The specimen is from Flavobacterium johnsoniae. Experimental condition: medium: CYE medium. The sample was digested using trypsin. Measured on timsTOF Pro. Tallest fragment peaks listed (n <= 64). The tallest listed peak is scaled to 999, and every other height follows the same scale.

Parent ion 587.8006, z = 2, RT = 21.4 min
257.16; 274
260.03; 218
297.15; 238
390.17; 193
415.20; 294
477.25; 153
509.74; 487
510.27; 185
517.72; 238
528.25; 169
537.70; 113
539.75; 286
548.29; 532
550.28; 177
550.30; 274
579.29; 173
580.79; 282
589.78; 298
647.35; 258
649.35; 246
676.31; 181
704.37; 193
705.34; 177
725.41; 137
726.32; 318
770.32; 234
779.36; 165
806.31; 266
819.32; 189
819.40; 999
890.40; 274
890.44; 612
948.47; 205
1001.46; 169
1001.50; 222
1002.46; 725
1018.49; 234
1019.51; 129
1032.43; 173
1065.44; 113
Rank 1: GVQAN(+0.98)GVAAC(+57.02)VK - firm, 99%
Formula: C48H83N15O17S; Precursor error: +4.6 ppm; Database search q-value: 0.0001; Residues the ladder does not order: G1-V2, A9-K12
Fragment matches:
257.16; 274 (a3)
260.03; 218 (n/a)
297.15; 238 (n/a)
390.17; 193 (n/a)
415.20; 294 (n/a)
477.25; 153 (y4)
509.74; 487 (y10++)
510.27; 185 (n/a)
517.72; 238 (n/a)
528.25; 169 (b6)
537.70; 113 (n/a)
539.75; 286 (n/a)
548.29; 532 (y5)
550.28; 177 (n/a)
550.30; 274 (n/a)
579.29; 173 (precursor-NH3++)
580.79; 282 (n/a)
589.78; 298 (n/a)
647.35; 258 (y6)
649.35; 246 (n/a)
676.31; 181 (n/a)
704.37; 193 (y7)
705.34; 177 (n/a)
725.41; 137 (n/a)
726.32; 318 (n/a)
770.32; 234 (n/a)
779.36; 165 (n/a)
806.31; 266 (n/a)
819.32; 189 (n/a)
819.40; 999 (y8)
890.40; 274 (n/a)
890.44; 612 (y9)
948.47; 205 (n/a)
1001.46; 169 (y10-NH3)
1001.50; 222 (n/a)
1002.46; 725 (n/a)
1018.49; 234 (y10)
1019.51; 129 (n/a)
1032.43; 173 (n/a)
1065.44; 113 (n/a)